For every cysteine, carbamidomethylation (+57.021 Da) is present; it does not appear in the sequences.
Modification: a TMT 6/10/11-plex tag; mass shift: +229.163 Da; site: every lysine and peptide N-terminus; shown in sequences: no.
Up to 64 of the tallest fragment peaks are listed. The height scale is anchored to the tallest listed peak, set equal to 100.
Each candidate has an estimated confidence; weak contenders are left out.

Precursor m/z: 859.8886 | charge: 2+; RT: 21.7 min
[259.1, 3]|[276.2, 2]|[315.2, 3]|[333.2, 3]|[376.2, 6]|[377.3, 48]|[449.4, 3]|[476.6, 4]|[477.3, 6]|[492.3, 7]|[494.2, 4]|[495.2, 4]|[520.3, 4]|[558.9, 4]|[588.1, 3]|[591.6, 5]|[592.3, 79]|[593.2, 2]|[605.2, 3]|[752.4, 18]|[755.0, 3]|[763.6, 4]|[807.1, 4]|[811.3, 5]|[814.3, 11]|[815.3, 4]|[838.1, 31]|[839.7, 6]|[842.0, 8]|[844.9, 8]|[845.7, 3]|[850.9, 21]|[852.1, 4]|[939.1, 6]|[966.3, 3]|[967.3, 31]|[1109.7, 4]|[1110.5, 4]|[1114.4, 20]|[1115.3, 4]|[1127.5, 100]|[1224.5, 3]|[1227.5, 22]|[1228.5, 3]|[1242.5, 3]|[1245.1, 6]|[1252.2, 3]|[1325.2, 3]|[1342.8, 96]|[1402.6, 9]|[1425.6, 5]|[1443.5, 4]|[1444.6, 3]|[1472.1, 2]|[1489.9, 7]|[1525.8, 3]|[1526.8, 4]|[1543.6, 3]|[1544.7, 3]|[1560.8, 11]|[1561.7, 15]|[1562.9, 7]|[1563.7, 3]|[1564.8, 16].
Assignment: SCDCSQFLDTTR
Confidence: very strong, 99%
Competing matches: none close
Mods: only the fixed ones
Elemental formula: C66[13C]4H112N19[15N]O26S2
Theoretical neutral mass: 1717.7603 Da
Precursor mass error: +1.4 ppm
Matched intensity: 70%
From protein: E3 ubiquitin-protein ligase RNF213 (Rnf213, E9Q555)
Species: Mus musculus
Precursor neutral mass: 1717.763 Da
Order not fixed by the main ion series: C4-F7, T11-R12
Fragment assignments:
  259.1 y2-17
  276.2 y2
  377.3 y3
  449.4 a2
  477.3 b2
  492.3 y4
  592.3 b3
  593.2 b3 M+1
  605.2 y5
  752.4 b4 or y6
  811.3 a5
  850.9 p-18(2+)
  967.3 y8 or b6
  1109.7 y9-18
  1110.5 y9-17
  1114.4 b7
  1115.3 b7 M+1
  1127.5 y9
  1224.5 y10-18
  1227.5 b8
  1228.5 b8 M+1
  1242.5 y10
  1342.8 b9
  1402.6 y11
  1425.6 b10-18
  1443.5 b10
  1444.6 b10 M+1
  1526.8 b11-18

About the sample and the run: Organisms in this study: Homo sapiens and Mus musculus. Conditions of this sample: material: sorted blood reticulocytes; method: TMT multiplexed, SPS-MS3 with FAIMS; fraction: BPRP fraction 08. Proteins were subjected to digestion with trypsin. The data were collected using CID fragmentation. Low-resolution MS/MS; allow 0.5 m/z on fragment masses.